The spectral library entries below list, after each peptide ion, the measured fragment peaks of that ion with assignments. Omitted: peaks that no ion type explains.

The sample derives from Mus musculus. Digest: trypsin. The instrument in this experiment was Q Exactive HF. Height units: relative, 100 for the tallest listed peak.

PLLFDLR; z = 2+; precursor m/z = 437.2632
70.0659 100 imm. P
86.0971 84 imm. L/I
120.0809 14 imm. F
175.1193 13 y1
183.1495 32 a2
199.1803 11 int. LL-CO
211.1444 18 b2
227.1752 14 int. LL
288.2029 35 y2
403.2323 2 y3
550.2975 10 y4
663.3850 25 y5
776.4682 10 y6
Certainty: 99%